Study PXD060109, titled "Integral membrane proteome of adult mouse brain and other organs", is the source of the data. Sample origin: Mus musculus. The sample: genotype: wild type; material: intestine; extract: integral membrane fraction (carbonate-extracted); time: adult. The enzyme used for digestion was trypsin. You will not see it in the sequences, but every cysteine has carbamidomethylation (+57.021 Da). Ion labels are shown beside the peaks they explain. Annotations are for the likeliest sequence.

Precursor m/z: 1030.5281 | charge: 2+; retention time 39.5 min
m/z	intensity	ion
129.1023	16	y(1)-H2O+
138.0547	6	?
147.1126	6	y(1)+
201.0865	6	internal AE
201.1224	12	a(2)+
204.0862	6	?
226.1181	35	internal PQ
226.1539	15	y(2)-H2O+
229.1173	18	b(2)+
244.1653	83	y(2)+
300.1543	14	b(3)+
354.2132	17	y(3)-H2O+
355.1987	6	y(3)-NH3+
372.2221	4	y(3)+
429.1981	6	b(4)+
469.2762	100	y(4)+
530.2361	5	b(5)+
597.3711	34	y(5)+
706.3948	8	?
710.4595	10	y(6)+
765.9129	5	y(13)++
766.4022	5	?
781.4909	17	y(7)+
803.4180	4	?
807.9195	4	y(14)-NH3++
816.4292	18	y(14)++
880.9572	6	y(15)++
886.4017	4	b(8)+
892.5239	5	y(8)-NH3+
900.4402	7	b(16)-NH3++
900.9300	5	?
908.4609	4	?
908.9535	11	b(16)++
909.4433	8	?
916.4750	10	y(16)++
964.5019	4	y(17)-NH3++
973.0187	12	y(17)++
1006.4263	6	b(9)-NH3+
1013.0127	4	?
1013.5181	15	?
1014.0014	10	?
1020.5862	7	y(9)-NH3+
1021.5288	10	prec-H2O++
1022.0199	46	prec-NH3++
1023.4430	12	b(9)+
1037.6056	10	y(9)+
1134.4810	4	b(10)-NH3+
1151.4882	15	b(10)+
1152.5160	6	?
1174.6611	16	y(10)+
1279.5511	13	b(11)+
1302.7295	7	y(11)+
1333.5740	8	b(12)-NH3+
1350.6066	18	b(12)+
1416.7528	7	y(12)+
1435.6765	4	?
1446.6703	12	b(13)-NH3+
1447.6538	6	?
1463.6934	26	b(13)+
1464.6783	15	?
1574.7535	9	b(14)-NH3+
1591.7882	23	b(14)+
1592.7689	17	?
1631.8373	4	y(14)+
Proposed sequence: DLAETNNQHQQALKPQPK - very strong, 99%
PTMs: none
Mass error: -1.5 ppm
Bonds covered: 17 of 17
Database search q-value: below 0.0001
Protein: Golgi membrane protein 1 (Golm1, Q91XA2)
Taxon: Mus musculus